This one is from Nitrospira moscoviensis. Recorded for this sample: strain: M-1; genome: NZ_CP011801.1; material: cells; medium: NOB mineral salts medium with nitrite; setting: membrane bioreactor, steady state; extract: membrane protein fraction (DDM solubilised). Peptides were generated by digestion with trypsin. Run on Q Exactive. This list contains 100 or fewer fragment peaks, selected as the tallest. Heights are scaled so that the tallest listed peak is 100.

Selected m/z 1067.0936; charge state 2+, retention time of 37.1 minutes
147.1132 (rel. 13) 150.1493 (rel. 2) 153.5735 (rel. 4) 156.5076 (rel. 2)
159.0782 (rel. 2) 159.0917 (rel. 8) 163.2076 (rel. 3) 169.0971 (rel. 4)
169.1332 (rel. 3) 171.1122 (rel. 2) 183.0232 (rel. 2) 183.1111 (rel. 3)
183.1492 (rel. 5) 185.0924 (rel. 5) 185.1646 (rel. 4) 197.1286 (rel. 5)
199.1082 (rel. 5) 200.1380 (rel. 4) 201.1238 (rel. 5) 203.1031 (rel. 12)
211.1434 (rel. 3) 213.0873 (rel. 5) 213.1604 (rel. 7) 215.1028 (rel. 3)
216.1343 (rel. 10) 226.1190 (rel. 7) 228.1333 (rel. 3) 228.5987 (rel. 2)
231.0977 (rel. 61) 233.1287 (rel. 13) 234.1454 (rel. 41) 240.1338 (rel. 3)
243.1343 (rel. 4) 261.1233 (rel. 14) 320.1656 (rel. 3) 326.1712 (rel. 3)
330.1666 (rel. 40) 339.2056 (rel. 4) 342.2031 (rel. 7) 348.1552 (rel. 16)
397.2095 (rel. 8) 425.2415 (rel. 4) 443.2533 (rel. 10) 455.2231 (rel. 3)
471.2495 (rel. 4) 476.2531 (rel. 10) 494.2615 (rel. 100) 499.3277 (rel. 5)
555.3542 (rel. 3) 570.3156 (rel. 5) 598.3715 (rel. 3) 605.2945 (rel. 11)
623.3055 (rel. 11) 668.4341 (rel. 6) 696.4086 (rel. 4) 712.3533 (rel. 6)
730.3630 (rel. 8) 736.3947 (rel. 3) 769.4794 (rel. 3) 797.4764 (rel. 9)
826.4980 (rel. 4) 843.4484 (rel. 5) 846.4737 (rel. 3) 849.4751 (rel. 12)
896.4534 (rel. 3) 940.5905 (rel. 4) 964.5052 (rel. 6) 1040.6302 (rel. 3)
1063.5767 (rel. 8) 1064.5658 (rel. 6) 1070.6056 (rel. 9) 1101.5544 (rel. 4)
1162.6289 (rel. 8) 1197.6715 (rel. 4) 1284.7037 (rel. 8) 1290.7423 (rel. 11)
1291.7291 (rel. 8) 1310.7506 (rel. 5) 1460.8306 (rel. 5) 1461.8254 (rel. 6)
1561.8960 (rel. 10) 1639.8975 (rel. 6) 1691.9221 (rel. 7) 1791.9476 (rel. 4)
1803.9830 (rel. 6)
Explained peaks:
* 494.2615 = y4
* 231.0977 = b2
* 234.1454 = y2
* 330.1666 = b3
* 348.1552 = internal PYS
* 261.1233 = internal PY
* 233.1287 = internal PY-CO
* 147.1132 = y1
* 203.1031 = a2
* 849.4751 = y7
* 1290.7423 = y11
* 623.3055 = y5
* 605.2945 = y5-H2O
* 1561.8960 = y14
* 476.2531 = y4-H2O
* 216.1343 = y2-H2O
* 443.2533 = b4
* 1070.6056 = b10
* 1063.5767 = y9
* 397.2095 = y3
* 1284.7037 = b12
* 730.3630 = b7
* 1162.6289 = y10
* 342.2031 = internal EVL
* 213.1604 = internal VL
* 964.5052 = y8
* 1803.9830 = y16
* 1639.8975 = b15
* 712.3533 = b7-H2O
* 1461.8254 = y13 13C
* 843.4484 = b8
* 213.0873 = b2-H2O
* 1460.8306 = y13
* 243.1343 = internal LE
* 185.1646 = internal VL-CO
* 471.2495 = internal EVLE
* 425.2415 = b4-H2O
* 736.3947 = y6
* 215.1028 = internal VD
* 159.0782 = internal TG
* 171.1122 = internal GI
Top candidate: TEVLETGIKVVDLLEPYSK - 99%
Modifications: none; Precursor neutral mass: 2132.173 Da